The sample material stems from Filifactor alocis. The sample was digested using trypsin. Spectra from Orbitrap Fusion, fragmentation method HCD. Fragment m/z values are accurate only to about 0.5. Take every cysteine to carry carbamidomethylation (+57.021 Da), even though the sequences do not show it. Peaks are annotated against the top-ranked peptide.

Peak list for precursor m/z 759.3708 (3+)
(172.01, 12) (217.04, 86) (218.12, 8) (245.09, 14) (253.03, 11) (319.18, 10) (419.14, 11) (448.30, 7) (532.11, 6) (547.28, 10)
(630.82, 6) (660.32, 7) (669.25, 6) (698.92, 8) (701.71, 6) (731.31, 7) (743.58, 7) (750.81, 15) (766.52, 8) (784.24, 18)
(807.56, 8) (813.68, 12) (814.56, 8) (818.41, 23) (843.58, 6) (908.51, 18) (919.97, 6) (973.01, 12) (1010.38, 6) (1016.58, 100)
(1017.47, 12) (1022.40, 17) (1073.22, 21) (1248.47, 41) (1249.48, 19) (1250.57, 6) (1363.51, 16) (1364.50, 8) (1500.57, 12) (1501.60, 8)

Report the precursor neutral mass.
From (m/z − 1.00728) × 3 we get 2275.091 Da.

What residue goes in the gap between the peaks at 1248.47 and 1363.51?
The match is aspartate (D): gap 115.04, residue mass 115.03.

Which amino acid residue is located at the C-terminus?
The residue is lysine (K).

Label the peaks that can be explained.
- 218.12: y2
- 319.18: y3
- 448.30: y4
- 547.28: y5
- 660.32: y6
- 731.31: y7
- 818.41: y8
- 1022.40: y10
- 1248.47: y12
- 1363.51: y13
- 1500.57: y14
- 750.81: y14^2
- 807.56: y15^2
- 908.51: y17^2
- 973.01: y18^2
- 1016.58: y19^2
- 1073.22: y20^2
- 245.09: b2
- 1010.38: b9-H2O
- 217.04: a2
- 1249.48: y12+i
- 1364.50: y13+i
- 1501.60: y14+i

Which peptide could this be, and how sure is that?
- MLSEMAIHDPEGFSALVETAK: very high

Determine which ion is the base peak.
The peak at m/z 1016.58 belongs to y19^2, i.e. the last 19 residues (SEMAIHDPEGFSALVETAK), charge 2+.

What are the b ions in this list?
b2.